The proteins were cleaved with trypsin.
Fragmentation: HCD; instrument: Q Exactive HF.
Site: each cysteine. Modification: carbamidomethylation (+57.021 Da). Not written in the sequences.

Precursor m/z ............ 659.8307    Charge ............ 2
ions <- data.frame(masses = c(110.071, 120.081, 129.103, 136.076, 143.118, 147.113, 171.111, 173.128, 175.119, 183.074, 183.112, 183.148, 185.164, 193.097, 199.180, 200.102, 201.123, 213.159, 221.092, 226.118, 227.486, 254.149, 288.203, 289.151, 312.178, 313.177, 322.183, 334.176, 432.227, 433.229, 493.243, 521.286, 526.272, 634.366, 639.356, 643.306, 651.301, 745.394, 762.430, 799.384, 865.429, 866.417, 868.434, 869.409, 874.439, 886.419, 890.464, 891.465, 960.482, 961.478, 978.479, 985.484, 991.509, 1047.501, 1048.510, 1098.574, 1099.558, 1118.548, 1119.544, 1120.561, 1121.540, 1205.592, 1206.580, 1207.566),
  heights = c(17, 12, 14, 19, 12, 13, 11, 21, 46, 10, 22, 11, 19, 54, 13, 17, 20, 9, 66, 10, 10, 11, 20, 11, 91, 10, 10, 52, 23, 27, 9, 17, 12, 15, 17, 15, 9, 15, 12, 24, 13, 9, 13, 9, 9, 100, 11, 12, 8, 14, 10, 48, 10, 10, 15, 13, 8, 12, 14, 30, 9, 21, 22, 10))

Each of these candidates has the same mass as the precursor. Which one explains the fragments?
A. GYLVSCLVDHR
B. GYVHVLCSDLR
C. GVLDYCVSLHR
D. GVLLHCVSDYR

(A)
The b and y ions that match come to 11 for A, 4 for B, 2 for C and 1 for D.

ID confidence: confident, 99%
Peak identities:
886.42,y7
312.18,y2
221.09,b2
193.10,a2
334.18,b3
985.48,y8
175.12,y1
799.38,y6
136.08,Imm-Y
185.16,internal-LV-CO
110.07,Imm-H
639.36,y5
1098.57,y9
526.27,y4
213.16,internal-LV
493.24,y8^2